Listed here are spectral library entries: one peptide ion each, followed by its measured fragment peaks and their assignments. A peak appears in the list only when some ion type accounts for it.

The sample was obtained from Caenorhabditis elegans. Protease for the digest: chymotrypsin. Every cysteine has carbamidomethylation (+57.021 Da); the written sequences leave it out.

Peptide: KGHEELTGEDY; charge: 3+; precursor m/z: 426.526
136.076 100 Imm-Y
141.066 6 int. TG-H2O
159.077 22 int. TG
182.082 72 y1
187.072 23 int. GE
195.088 9 int. GH
215.140 5 int. LT
227.067 10 int. ED-H2O
245.077 9 int. ED
259.093 4 int. EE
267.110 11 int. HE
279.098 4 y2-H2O
284.089 8 int. GED-H2O
288.120 6 int. TGE
297.109 13 y2
302.099 9 int. GED
305.173 6 b3-H2O
323.184 11 b3
324.131 9 int. GHE
378.142 7 int. HEE-H2O
396.152 7 int. HEE
403.147 6 int. TGED
434.216 5 b4-H2O
452.227 9 b4
453.174 12 int. GHEE
509.240 5 int. HEEL
553.275 9 a5
563.259 11 b5-H2O
564.243 7 b5-NH3
581.269 33 b5
666.359 24 a6
676.343 7 b6-H2O
694.354 23 b6
777.390 14 b7-H2O
795.402 11 b7
834.413 13 b8-H2O
852.424 24 b8
981.467 5 b9
Confidence: confident, 99%